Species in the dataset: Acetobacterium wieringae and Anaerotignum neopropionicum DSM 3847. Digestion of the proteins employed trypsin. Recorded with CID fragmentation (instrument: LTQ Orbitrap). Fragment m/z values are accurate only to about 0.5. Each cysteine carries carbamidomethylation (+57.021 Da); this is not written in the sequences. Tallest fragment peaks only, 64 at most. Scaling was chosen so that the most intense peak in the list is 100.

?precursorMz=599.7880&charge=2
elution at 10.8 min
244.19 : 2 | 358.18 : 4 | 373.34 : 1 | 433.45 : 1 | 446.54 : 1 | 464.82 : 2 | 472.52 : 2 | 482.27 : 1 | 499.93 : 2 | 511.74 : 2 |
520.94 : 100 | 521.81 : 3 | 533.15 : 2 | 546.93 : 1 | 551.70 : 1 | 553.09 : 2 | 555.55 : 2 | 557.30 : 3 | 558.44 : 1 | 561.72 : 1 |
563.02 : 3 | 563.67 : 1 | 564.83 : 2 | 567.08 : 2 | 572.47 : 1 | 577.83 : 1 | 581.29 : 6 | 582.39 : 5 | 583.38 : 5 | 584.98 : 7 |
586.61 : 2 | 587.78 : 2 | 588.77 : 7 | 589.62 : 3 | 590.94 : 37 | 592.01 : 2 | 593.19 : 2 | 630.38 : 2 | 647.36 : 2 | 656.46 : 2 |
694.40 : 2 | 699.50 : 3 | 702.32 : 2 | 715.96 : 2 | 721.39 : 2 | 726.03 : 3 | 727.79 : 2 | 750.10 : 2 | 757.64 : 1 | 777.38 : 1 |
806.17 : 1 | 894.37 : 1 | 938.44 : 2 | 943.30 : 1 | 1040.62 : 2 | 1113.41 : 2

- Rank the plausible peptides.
  GTPDEVQNNPK
Match confidence: 99%
Also possible: n/a

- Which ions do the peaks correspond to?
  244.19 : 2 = unassigned | 358.18 : 4 = y3 | 373.34 : 1 = unassigned | 433.45 : 1 = unassigned | 446.54 : 1 = unassigned | 464.82 : 2 = unassigned | 472.52 : 2 = unassigned | 482.27 : 1 = unassigned | 499.93 : 2 = unassigned | 511.74 : 2 = unassigned |
520.94 : 100 = y9++ | 521.81 : 3 = unassigned | 533.15 : 2 = unassigned | 546.93 : 1 = unassigned | 551.70 : 1 = unassigned | 553.09 : 2 = unassigned | 555.55 : 2 = unassigned | 557.30 : 3 = unassigned | 558.44 : 1 = unassigned | 561.72 : 1 = unassigned |
563.02 : 3 = unassigned | 563.67 : 1 = unassigned | 564.83 : 2 = unassigned | 567.08 : 2 = unassigned | 572.47 : 1 = unassigned | 577.83 : 1 = unassigned | 581.29 : 6 = b6-H2O | 582.39 : 5 = unassigned | 583.38 : 5 = unassigned | 584.98 : 7 = unassigned |
586.61 : 2 = unassigned | 587.78 : 2 = unassigned | 588.77 : 7 = unassigned | 589.62 : 3 = unassigned | 590.94 : 37 = precursor-H2O++ | 592.01 : 2 = unassigned | 593.19 : 2 = unassigned | 630.38 : 2 = unassigned | 647.36 : 2 = unassigned | 656.46 : 2 = unassigned |
694.40 : 2 = unassigned | 699.50 : 3 = y6 | 702.32 : 2 = unassigned | 715.96 : 2 = unassigned | 721.39 : 2 = unassigned | 726.03 : 3 = unassigned | 727.79 : 2 = unassigned | 750.10 : 2 = unassigned | 757.64 : 1 = unassigned | 777.38 : 1 = unassigned |
806.17 : 1 = unassigned | 894.37 : 1 = unassigned | 938.44 : 2 = unassigned | 943.30 : 1 = unassigned | 1040.62 : 2 = unassigned | 1113.41 : 2 = unassigned

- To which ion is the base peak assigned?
  At m/z 520.94: y9++, corresponding to the last 9 residues (PDEVQNNPK), charge 2+.

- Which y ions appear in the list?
  y3, y6 and y9.